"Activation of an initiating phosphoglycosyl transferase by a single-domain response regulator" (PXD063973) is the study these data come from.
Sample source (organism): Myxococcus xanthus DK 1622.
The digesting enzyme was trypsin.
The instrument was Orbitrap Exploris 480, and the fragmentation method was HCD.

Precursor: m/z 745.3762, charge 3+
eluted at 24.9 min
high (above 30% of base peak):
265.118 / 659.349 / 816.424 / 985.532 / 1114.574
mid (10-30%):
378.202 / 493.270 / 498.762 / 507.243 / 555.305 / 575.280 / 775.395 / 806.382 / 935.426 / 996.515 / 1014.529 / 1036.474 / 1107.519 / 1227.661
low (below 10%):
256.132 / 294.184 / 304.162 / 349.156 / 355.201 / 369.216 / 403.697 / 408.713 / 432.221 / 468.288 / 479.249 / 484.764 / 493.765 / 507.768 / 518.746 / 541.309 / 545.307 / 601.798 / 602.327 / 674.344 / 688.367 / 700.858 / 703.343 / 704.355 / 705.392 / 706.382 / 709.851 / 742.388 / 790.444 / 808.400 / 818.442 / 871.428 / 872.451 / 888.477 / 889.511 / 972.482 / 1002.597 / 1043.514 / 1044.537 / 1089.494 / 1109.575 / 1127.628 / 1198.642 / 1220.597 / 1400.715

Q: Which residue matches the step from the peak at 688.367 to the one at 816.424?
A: Delta = 128.057; match: glutamine (Q) (residue mass 128.059).

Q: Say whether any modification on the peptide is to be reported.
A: Yes. What should be reported: oxidation on M15.

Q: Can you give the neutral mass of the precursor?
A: 2233.107 Da, the result of (m/z minus 1.00728) times 3.

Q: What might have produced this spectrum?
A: IPSAVGYQPTLATEM[Oxidation]GGLQER 99%

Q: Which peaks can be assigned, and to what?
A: b(8) = 816.424; y(6) = 659.349; y(7) = 806.382; y(9) = 1036.474; y(10) = 1107.519; b(10)-H2O = 996.515; y(8) = 935.426; b(10) = 1014.529; int. PSAVGY = 575.280; b(7) = 688.367; y(9)-CH4SO = 972.482; y(7)-CH4SO = 742.388; y(5) = 602.327; y(2) = 304.162; y(3) = 432.221; y(11) = 1220.597; y(10)-CH4SO = 1043.514; y(8)-CH4SO = 871.428; y(13)++ = 709.851; y(10)-H2O = 1089.494; y(7)++ = 403.697; y(11)-H2O++ = 601.798; b(5) = 468.288; b(12) = 1198.642; y(13)-H2O++ = 700.858; int. PSAV = 355.201; y(9)++ = 518.746; b(11) = 1127.628; int. PSA = 256.132; b(4) = 369.216; y(4) = 545.307